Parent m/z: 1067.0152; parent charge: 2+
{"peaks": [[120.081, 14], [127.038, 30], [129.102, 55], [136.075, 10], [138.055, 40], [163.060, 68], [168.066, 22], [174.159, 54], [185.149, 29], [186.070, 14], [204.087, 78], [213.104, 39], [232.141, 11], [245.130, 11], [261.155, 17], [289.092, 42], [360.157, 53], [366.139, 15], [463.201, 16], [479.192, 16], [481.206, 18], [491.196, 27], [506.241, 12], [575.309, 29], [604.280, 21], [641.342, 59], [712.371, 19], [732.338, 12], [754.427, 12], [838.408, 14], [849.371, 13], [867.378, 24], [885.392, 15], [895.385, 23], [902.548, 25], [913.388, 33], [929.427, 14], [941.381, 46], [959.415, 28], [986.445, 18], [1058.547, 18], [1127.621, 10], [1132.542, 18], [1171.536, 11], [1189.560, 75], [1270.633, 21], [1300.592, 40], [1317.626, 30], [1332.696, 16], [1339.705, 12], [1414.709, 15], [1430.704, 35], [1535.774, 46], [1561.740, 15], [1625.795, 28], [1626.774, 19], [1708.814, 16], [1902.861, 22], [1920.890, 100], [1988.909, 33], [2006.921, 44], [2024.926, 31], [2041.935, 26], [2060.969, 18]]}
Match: VIPDFMLQGGDFTHGTGVGGK
Probability correct: 90%
Molecular formula: C95H145N25O29S | Calculated mass: 2132.0361 Da | Mass error: -9.5 ppm | Matched intensity: 35% | Bonds covered: 11 of 20 | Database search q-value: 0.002 | Observed mass: 2132.016 Da
Fragment annotation: 120.081 immonium F; 129.102 y1-H2O; 261.155 y3; 360.157 PDF internal; 491.196 PDFM internal; 575.309 y7; 604.280 PDFML internal; 712.371 y8; 732.338 PDFMLQ internal; 1058.547 b10; 1132.542 y12; 1171.536 y13-H2O; 1189.560 y13; 1300.592 y14-NH3; 1317.626 y14; 1430.704 y15; 1561.740 y16; 1708.814 y17; 1902.861 y19-H2O; 1920.890 y19

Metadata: The enzyme used for digestion was trypsin.